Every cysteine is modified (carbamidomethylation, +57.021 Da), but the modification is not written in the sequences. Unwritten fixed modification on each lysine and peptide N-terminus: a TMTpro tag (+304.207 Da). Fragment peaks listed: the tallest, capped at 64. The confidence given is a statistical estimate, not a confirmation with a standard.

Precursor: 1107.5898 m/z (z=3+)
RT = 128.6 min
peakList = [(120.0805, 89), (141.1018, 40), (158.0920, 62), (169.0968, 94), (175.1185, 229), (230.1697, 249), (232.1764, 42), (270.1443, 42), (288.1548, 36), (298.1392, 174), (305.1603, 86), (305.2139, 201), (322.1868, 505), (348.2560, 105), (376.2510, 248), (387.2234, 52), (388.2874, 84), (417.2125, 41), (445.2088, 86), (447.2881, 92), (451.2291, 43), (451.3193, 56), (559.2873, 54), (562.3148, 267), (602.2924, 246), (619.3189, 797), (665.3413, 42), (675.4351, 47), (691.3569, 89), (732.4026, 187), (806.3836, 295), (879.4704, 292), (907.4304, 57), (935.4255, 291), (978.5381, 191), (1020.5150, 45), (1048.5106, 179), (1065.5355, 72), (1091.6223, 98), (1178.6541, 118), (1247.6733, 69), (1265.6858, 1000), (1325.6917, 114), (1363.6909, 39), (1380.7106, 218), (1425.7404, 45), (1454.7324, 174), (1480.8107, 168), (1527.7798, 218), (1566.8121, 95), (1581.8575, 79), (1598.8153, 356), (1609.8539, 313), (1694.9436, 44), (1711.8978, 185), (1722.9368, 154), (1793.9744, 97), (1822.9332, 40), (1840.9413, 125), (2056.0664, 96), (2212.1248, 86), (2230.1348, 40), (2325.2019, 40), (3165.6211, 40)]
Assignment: AADEDELKEIAFDSSLVFIPAEFR
How sure: 99%
Modifications: only the fixed ones
Formula: C139[13C]14H236N30[15N]4O47
Calculated monoisotopic mass: 3319.7473 Da
Precursor mass error: +0.1 ppm
Measured neutral mass: 3319.748 Da
Order not fixed by the main ion series: P20-A21
Peak annotations: 120.0805 Imm-F | 141.1018 int. PA-CO | 158.0920 y1-NH3 | 169.0968 int. PA | 175.1185 y1 | 270.1443 int. SSL-H2O | 288.1548 int. SSL | 298.1392 int. PAE | 305.1603 y2-NH3 | 305.2139 whole tag | 322.1868 y2 | 348.2560 a1 | 376.2510 b1 | 387.2234 int. SSLV | 445.2088 int. PAEF | 447.2881 b2 | 451.2291 y3 | 562.3148 b3 | 602.2924 y5-NH3 | 619.3189 y5 | 675.4351 int. ELK | 691.3569 b4 | 732.4026 y6 | 806.3836 b5 | 879.4704 y7 | 907.4304 a6 | 935.4255 b6 | 978.5381 y8 | 1020.5150 a7 | 1048.5106 b7 | 1091.6223 y9 | 1178.6541 y10 | 1247.6733 y11-H2O | 1265.6858 y11 | 1363.6909 y12-NH3 | 1380.7106 y12 | 1480.8107 b8 | 1527.7798 y13 | 1581.8575 a9 | 1598.8153 y14 | 1609.8539 b9 | 1694.9436 a10 | 1711.8978 y15 | 1722.9368 b10 | 1793.9744 b11 | 1822.9332 y16-H2O | 1840.9413 y16 | 2056.0664 b13 | 2212.1248 b15-H2O | 2230.1348 b15 | 2325.2019 b16-H2O

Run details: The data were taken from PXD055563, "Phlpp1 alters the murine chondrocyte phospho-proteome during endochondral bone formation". The biological material was derived from Mus musculus. Experimental condition: material: chondrocytes; extract: total protein (unenriched); fraction: 01. Proteins were digested with trypsin. Instrument used: Orbitrap Fusion Lumos.